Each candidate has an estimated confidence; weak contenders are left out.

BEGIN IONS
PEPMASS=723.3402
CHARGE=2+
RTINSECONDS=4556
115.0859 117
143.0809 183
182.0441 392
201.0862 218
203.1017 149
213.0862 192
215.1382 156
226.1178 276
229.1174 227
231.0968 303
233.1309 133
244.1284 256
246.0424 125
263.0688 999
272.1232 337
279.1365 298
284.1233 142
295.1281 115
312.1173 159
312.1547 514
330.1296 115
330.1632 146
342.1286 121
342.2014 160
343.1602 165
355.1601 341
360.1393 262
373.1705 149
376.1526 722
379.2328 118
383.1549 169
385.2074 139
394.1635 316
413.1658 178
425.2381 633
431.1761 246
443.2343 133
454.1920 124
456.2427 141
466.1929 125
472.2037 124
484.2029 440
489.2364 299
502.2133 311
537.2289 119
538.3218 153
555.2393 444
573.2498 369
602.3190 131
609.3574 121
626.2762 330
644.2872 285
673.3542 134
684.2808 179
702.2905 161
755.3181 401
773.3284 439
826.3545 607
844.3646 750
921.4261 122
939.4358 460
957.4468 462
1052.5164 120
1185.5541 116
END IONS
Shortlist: {"AATEEAAEALID[Dehydrated]M[Oxidation]L": "75%"}
Precursor neutral mass: 1444.666 Da
What each peak is:
mz,ion
279.14,y_2
376.15,y_3
489.24,y_4
602.32,y_5
673.35,y_6
143.08,b_2
244.13,b_3
373.17,b_4
502.21,b_5
573.25,b_6
644.29,b_7
773.33,b_8
844.36,b_9
957.45,b_10
215.14,y_2-CH4SO
312.15,y_3-CH4SO
425.24,y_4-CH4SO
538.32,y_5-CH4SO
609.36,y_6-CH4SO
226.12,b_3-H2O
355.16,b_4-H2O
484.20,b_5-H2O
555.24,b_6-H2O
626.28,b_7-H2O
755.32,b_8-H2O
826.35,b_9-H2O
939.44,b_10-H2O
1052.52,b_11-H2O
115.09,a_2
201.09,int EA
203.10,int TE-CO
213.09,int TE-H2O
231.10,int TE
272.12,int EAA
312.12,int EEA-H2O
330.13,int EEA
342.13,int TEE-H2O
343.16,int AAEA
360.14,int TEE
385.21,int AEAL
431.18,int ATEE

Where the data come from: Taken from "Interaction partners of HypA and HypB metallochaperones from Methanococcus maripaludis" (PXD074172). Sampled organism(s): Methanococcus maripaludis. Sample details: material: Strep-Tactin affinity-purified protein complexes. Proteins were cut into peptides with trypsin. The instrument was Orbitrap Fusion Lumos.